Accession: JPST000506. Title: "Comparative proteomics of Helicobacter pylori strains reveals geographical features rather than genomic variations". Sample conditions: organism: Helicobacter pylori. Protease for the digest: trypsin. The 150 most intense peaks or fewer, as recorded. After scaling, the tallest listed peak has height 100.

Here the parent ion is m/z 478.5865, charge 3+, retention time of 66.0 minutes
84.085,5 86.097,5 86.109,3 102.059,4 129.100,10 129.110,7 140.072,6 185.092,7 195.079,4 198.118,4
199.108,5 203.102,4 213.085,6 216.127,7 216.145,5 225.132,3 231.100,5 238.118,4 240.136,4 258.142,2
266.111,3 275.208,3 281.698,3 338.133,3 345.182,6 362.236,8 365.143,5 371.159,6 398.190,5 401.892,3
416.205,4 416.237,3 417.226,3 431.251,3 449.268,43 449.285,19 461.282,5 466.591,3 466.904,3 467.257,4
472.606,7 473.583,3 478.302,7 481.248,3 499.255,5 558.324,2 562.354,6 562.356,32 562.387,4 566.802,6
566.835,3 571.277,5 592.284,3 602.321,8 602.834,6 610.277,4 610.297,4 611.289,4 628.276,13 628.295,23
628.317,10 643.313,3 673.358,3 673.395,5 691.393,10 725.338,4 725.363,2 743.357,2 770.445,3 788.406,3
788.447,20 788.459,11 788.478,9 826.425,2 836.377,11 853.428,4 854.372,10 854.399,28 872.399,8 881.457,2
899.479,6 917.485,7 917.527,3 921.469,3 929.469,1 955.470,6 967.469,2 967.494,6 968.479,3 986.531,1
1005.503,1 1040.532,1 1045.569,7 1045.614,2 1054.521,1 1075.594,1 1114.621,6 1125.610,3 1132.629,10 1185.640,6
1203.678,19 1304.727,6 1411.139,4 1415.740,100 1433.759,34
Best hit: ETASKEPEISSKK
Confidence in the match: 99%
Lower-ranked matches: none
PTMs: none
Chemical formula: C60H104N16O24
Calculated monoisotopic mass: 1432.7409 Da
Error: -2.3 ppm
Bonds covered: 11 of 12
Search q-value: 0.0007
Neutral mass: 1432.738 Da
Labelled peaks: 86.097 Imm-L/I, 203.102 a2, 213.085 b2-H2O, 231.100 b2, 275.208 y2, 362.236 y3, 371.159 b4-H2O, 401.892 y11^3, 449.268 y4, 499.255 b5-H2O, 562.356 y5, 566.802 y10^2, 571.277 b11-H2O^2, 602.321 y11^2, 628.295 b6-H2O, 673.395 y6-H2O, 691.393 y6, 725.338 b7-H2O, 743.357 b7, 770.445 y7-H2O, 788.447 y7, 854.399 b8-H2O, 872.399 b8, 899.479 y8-H2O, 917.485 y8, 967.469 b9-H2O, 968.479 b9-H2O+i, 1045.569 y9, 1054.521 b10-H2O, 1114.621 y10-H2O, 1132.629 y10, 1185.640 y11-H2O, 1203.678 y11, 1304.727 y12